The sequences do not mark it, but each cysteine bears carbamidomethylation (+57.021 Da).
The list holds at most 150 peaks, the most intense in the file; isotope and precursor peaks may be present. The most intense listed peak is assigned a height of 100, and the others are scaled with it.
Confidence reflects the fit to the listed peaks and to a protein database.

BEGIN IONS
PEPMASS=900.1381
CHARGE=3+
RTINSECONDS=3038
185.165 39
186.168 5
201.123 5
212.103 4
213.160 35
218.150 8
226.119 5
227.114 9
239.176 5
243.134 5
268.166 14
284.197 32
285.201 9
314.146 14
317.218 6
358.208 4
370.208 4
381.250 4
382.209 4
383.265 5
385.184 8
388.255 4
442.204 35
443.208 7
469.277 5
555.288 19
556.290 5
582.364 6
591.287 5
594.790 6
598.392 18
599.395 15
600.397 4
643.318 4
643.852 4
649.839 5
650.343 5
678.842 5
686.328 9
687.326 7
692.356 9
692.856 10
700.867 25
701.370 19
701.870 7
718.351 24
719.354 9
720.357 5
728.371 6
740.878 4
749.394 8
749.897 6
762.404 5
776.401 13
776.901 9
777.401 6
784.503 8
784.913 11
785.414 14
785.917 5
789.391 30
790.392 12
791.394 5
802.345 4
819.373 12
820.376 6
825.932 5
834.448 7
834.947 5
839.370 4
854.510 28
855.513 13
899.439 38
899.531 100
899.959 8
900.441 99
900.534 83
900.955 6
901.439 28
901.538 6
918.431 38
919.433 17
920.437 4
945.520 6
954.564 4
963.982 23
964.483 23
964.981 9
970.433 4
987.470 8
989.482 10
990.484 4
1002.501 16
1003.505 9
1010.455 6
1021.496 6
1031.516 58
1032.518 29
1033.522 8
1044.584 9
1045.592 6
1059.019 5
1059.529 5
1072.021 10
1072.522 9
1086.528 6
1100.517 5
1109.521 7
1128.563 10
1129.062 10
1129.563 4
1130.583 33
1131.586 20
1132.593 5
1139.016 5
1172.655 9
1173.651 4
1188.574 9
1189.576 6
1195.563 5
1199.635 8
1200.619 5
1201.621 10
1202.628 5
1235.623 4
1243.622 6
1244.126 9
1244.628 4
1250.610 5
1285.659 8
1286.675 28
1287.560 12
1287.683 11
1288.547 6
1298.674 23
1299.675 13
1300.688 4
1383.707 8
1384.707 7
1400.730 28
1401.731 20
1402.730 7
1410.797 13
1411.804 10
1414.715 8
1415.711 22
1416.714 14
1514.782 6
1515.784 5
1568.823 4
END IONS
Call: VIAQGLPHEVQNNPAVIEAYLGASAH (prob. 0.99)
Elemental formula: C120H188N34O37
Calculated mass: 2697.3875 Da
Precursor mass error: +1.9 ppm
Matched intensity: 51%
Backbone bonds with an ion: 19 of 25
Protein's organism: Cupriavidus necator
Neutral mass: 2697.392 Da
Order not shown by the fragments: V1-I2, Q4-G5, P7-E9, Q11-N12, A25-H26
Matched peaks: a2 (185.165); a2 isotope (186.168); int. NP (212.103); b2 (213.160); y2 (227.114); int. IE (243.134); int. GLP (268.166); b3 (284.197); b3 isotope (285.201); y3 (314.146); int. IAQG (370.208); int. PAVI (381.250); int. NPAV (382.209); y4 (385.184); y5 (442.204); y5 isotope (443.208); b5 (469.277); y6 (555.288); y6 isotope (556.290); b6 (582.364); int. PHEVQ (591.287); b12 2+ (643.852); y13 2+ (649.839); y13 2+ isotope (650.343); b13-NH3 2+ (692.356); b13-NH3 2+ isotope (692.856); b13 2+ (700.867); b13 2+ isotope (701.370); b13 2+ 2nd isotope (701.870); y7 (718.351); y7 isotope (719.354); y7 2nd isotope (720.357); b14-NH3 2+ (740.878); b14 2+ (749.394); b14 2+ isotope (749.897); b15-NH3 2+ (776.401); b15-NH3 2+ isotope (776.901); b15-NH3 2+ 2nd isotope (777.401); b15 2+ (784.913); b15 2+ isotope (785.414); b15 2+ 2nd isotope (785.917); y8 (789.391); y8 isotope (790.392); y8 2nd isotope (791.394); b16-NH3 2+ (825.932); b16 2+ (834.448); b16 2+ isotope (834.947); y9 (918.431); y9 isotope (919.433); y9 2nd isotope (920.437); b9 (945.520); y10 (1031.516); y10 isotope (1032.518); y10 2nd isotope (1033.522); b10 (1044.584); b10 isotope (1045.592); y20 2+ (1059.019); y20 2+ isotope (1059.529); y11 (1130.583); y11 isotope (1131.586); y11 2nd isotope (1132.593); y12 (1201.621); y12 isotope (1202.628); y24 2+ (1243.622); y24 2+ isotope (1244.126); y24 2+ 2nd isotope (1244.628); b12 (1286.675); b12 isotope (1287.683); y13 (1298.674); y13 isotope (1299.675); y13 2nd isotope (1300.688); b13-NH3 (1383.707); b13-NH3 isotope (1384.707); b13 (1400.730); b13 isotope (1401.731); b13 2nd isotope (1402.730); b15 (1568.823)

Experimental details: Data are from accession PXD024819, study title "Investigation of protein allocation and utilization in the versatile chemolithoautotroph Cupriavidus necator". Sample organism: Cupriavidus necator H16. Recorded for this sample: strain: H16 (DSM 428); genome: GCA_000009285.2; material: whole cells; setting: chemostat steady state; medium: minimal medium, ammonium limitation (fructose carbon source); dilution rate: 0.20 per hour. The enzyme used for digestion was trypsin. MS2 spectra: HCD, acquired on Q Exactive HF.